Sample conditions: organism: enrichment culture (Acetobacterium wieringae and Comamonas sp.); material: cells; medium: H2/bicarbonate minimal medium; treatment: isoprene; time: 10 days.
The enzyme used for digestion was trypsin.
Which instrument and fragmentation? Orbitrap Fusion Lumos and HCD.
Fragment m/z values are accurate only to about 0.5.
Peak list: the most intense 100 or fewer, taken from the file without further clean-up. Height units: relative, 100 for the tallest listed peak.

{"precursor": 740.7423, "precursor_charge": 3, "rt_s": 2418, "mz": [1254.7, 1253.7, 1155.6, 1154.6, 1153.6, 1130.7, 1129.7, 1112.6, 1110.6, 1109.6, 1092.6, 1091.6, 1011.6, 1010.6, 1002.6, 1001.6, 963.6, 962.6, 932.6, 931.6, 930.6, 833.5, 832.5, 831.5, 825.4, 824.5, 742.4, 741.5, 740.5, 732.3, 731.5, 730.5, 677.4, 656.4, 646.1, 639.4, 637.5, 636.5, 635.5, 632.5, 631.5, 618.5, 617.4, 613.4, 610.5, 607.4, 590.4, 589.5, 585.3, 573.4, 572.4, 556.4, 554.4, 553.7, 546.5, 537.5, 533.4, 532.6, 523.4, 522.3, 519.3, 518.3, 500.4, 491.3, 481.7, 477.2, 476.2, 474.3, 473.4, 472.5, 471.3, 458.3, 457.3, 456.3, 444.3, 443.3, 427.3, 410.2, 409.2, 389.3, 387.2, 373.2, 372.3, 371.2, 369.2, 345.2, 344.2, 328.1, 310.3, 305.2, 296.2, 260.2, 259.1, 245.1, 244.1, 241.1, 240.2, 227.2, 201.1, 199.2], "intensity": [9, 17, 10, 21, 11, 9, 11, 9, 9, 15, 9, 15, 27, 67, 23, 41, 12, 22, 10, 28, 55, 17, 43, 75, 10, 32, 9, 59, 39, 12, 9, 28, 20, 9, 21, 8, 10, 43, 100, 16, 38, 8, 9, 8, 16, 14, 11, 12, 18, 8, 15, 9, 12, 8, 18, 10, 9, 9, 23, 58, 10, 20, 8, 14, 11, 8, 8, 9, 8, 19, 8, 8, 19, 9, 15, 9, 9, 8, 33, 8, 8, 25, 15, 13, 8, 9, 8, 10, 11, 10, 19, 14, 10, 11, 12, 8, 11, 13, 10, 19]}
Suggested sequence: ASHILLPTEEQAVTVIEEIK
How sure: 99%
Close rivals: n/a
Modifications: none; Chemical formula: C99H166N24O33; Theoretical neutral mass: 2219.2049 Da; Explained intensity: 50%; Bonds covered: 14 of 19; Observed mass: 2219.205 Da; Residues whose order the peaks leave open: A1-H3, P7-E9, I19-K20
Fragment ions: y2 260.2 | y3 389.3 | y4 518.3 | y5 631.5 | y6 730.5 | y7 831.5 | y8 930.6 | y9 1001.6 | y10 1129.7 | b3 296.2 | b4 409.2 | b5 522.3 | b6 635.5 | b9 962.6 | b10 1091.6 | b10++ 546.5 | b11++ 610.5 | b12++ 646.1 | y3-H2O 371.2 | y3-NH3 372.3 | y4-H2O 500.4 | y5-H2O 613.4 | b6-H2O 617.4 | b10-H2O++ 537.5 | a6 607.4 | b4 iso1 410.2 | b5 iso1 523.4 | y5 iso1 632.5 | b6 iso1 636.5 | y6 iso1 731.5 | y7 iso1 832.5 | y8 iso1 931.6 | b9 iso1 963.6 | y9 iso1 1002.6 | b10 iso1 1092.6 | y10 iso1 1130.7